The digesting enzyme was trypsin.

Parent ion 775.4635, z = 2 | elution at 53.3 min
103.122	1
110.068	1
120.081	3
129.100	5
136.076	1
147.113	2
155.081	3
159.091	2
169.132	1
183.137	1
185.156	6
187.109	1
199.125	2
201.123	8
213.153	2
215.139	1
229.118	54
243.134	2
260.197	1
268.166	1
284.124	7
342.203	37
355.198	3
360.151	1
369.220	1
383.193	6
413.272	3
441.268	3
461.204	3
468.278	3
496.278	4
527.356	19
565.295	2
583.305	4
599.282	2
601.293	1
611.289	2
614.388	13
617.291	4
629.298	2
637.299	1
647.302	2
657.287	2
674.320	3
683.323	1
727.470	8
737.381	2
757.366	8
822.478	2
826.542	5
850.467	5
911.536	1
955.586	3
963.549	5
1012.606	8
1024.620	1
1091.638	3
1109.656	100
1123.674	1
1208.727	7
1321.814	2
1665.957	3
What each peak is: 147.113 y1, 260.197 y2, 527.356 y5, 614.388 y6, 727.470 y7, 826.542 y8, 955.586 y9, 1012.606 y10, 1109.656 y11, 1208.727 y12, 1321.814 y13, 229.118 b2, 342.203 b3, 441.268 b4, 413.272 y4-NH3, 1091.638 y11-H2O, 201.123 a2, 155.081 internal PG, 215.139 internal EI-CO, 243.134 internal EI, 268.166 internal PGL, 284.124 internal PGE, 355.198 internal ISPG, 383.193 internal VPGE, 496.278 internal PGEVI, 583.305 internal PGEVIS
Possible sequences:
- VEIVPGEVISPGLIK (confidence 0.99)
Modifications: none
Calculated mass: 1548.9127 Da
Error: -0.2 ppm
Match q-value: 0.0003
Neutral mass: 1548.912 Da
Order not shown by the fragments: V1-E2, P11-L13